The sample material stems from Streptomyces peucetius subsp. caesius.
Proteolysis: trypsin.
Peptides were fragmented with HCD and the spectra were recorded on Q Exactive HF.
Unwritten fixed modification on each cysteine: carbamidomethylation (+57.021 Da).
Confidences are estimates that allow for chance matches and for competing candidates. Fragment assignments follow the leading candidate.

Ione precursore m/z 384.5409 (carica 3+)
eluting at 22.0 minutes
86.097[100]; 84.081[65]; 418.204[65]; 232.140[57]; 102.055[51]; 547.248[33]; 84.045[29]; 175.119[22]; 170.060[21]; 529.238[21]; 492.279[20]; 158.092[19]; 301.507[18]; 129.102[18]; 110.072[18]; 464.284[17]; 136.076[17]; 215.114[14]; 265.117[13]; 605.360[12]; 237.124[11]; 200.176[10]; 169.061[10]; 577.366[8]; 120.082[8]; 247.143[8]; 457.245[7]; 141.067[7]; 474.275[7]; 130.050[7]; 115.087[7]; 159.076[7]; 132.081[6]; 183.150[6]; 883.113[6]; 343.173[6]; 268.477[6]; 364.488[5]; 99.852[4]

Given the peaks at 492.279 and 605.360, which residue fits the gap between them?
Spacing 113.081 -> leucine or isoleucine (L/I), residue mass 113.084.

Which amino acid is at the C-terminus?
R, that is, arginine.

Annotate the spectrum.
| m/z | ion |
|---|---|
| 175.12 | y1 +R |
| 232.14 | y2 +G |
| 418.20 | y4 +GE |
| 547.25 | y5 +E |
| 492.28 | b4 |
| 605.36 | b5 +I |
| 158.09 | y1-NH3 |
| 215.11 | y2-NH3 |
| 343.17 | y3-H2O |
| 529.24 | y5-H2O |
| 474.28 | b4-H2O |
| 200.18 | a2 |
| 464.28 | a4 |
| 577.37 | a5 |
| 237.12 | internal TY-CO |
| 265.12 | internal TY |
| 84.05 | imm E-H2O |
| 84.08 | imm K-NH3 |
| 86.10 | imm L/I |
| 102.06 | imm E |
| 136.08 | imm Y |

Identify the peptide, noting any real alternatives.
KVTYIEGEGR
Certainty: high, 99%
Alternative assignments: none

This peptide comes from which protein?
Dihydrolipoyl dehydrogenase (lpdA, A0ABY6I409), residues 110 to 119.